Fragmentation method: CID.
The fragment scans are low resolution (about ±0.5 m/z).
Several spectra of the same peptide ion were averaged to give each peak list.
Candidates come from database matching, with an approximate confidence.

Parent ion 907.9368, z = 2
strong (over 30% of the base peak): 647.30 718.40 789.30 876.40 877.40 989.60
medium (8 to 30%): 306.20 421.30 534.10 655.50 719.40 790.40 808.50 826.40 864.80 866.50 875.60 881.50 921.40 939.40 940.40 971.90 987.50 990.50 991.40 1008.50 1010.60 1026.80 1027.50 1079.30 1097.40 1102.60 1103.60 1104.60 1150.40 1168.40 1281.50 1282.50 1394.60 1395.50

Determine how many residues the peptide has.
16 residues in total.

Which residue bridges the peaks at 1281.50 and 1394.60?
Measured gap 113.10 versus residue mass 113.08: a match to leucine or isoleucine (L/I).

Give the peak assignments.
876.40 = y8, 718.40 = y6, 989.60 = y9, 877.40 = y8 isotope, 789.30 = y7, 647.30 = y5, 939.40 = b8, 1102.60 = y10, 990.50 = y9 isotope, 1394.60 = b13, 826.40 = b7, 534.10 = y4, 1168.40 = b11, 421.30 = y3, 1281.50 = b12, 306.20 = y2, 1079.30 = b10-H2O, 1395.50 = b13 isotope, 719.40 = y6 isotope, 921.40 = b8-H2O, 1097.40 = b10, 940.40 = b8 isotope, 1150.40 = b11-H2O, 1103.60 = y10 isotope, 1282.50 = b12 isotope, 790.40 = y7 isotope, 1008.50 = b9-H2O

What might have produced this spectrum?
GYEM(+15.99)SELLSAALLDMR
Confidence in the match: firm
Close rivals: none close

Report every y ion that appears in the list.
y2, y3, y4, y5, y6, y7, y8, y9 and y10.

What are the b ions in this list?
b7, b8, b10, b11, b12 and b13.